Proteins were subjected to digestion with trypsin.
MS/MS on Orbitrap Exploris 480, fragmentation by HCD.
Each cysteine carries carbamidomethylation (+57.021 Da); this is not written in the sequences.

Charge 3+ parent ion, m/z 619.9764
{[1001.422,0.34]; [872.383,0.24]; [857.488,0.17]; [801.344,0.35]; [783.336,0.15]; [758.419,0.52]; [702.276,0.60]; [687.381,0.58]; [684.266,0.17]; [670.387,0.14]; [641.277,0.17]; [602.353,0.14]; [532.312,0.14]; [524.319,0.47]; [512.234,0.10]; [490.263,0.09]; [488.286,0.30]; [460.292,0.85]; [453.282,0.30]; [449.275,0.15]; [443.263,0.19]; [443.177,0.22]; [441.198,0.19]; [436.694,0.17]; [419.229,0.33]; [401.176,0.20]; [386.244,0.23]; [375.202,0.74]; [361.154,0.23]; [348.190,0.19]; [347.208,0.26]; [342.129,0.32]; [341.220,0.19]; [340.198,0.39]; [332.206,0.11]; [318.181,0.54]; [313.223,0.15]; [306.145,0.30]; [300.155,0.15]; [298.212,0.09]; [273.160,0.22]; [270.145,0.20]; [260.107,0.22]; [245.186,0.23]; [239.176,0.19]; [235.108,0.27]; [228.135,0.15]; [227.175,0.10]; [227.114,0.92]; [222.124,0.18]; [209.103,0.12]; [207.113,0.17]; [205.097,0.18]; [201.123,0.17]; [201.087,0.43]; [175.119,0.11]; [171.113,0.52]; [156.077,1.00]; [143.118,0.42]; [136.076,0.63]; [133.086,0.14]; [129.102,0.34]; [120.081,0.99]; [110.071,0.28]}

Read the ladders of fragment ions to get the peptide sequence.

Since the precursor at m/z 619.9764 has charge 3+, its neutral mass is 1856.907 Da.

y-ion ladder, read starting at the C-terminus, from H2O plus a proton (19.018):
y1 156.077: +137.059 = H
y2 227.114: +71.037 = A
y3 340.198: +113.084 = L/I
y4 453.282: +113.084 = L/I
y5 524.319: +71.037 = A
y6 687.381: +163.062 = Y
y7 758.419: +71.038 = A
y8 857.488: +99.069 = V
Step from the last y ion to MH+: 1000.43 = a gap of unknown composition

Beginning at a proton (1.007), read the b ions from the N-terminus:
b2 260.107: +259.100 = perhaps C(+57.02) + V, or M + Q (order unknown)
b3 361.154: +101.047 = T
b 702.276: +341.122 = a gap of unknown composition
b 801.344: +99.068 = V
b 872.383: +71.039 = A
b 1001.422: +129.039 = E

Partial sequence: [259.100 Da]T[341.122 Da]VAEVAYALLAH. L = Leu or Ile.

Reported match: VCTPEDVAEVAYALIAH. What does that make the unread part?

- VC[Carbamidomethyl]: calculated 259.099, observed 259.100
- PED: calculated 341.122, observed 341.122
Whole peptide: calculated 1856.898 Da, measured 1856.907.

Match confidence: very high
Peak annotations: 156.08 -> y_1 | 227.11 -> y_2 | 340.20 -> y_3 | 453.28 -> y_4 | 524.32 -> y_5 | 687.38 -> y_6 | 758.42 -> y_7 | 857.49 -> y_8 | 260.11 -> b_2 | 361.15 -> b_3 | 702.28 -> b_6 | 801.34 -> b_7 | 872.38 -> b_8 | 1001.42 -> b_9 | 209.10 -> y_2-H2O | 684.27 -> b_6-H2O | 783.34 -> b_7-H2O | 298.21 -> internal-ALI | 300.16 -> internal-VAE | 306.15 -> internal-AYA | 342.13 -> internal-PED | 348.19 -> internal-YAL | 419.23 -> internal-AYAL | 441.20 -> internal-PEDV | 443.18 -> internal-TPED | 512.23 -> internal-PEDVA | 641.28 -> internal-PEDVAE | 110.07 -> immonium H | 136.08 -> immonium Y